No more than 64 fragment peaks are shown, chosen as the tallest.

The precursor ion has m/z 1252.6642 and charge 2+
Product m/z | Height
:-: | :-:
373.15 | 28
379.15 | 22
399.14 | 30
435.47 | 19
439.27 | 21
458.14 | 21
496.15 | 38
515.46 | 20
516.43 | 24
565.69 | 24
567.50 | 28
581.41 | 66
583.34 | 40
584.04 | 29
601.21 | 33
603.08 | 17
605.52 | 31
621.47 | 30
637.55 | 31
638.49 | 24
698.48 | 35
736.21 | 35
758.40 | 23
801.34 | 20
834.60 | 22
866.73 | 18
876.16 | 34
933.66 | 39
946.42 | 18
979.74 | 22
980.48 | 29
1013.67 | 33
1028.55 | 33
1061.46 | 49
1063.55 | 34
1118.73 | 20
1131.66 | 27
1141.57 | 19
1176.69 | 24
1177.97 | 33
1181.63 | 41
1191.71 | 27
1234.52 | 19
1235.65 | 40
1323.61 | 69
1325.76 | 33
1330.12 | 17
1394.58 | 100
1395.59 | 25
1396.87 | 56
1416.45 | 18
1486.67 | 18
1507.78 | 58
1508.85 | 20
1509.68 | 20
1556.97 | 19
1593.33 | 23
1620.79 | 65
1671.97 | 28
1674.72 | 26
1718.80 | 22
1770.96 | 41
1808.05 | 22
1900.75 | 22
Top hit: [+27.9949]-DATGIDPVSLIAFDKVVMTADAVK (60%)
Peak assignments: y8 834.60; y9 933.66; y10 1061.46; y11 1176.69; y12 1323.61; y13 1394.58; y14 1507.78; y15 1620.79; b4 373.15; b6 601.21; b12 1181.63; b18 1900.75; b6-H2O 583.34; a5 458.14; y13+i 1395.59; y14+i 1508.85

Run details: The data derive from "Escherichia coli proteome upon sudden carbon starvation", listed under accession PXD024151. The sample was sourced from Escherichia coli. Experimental condition: material: cells. Digestion of the proteins employed trypsin. Acquisition: CID on LTQ Orbitrap Elite. Low-resolution MS/MS; allow 0.5 m/z on fragment masses.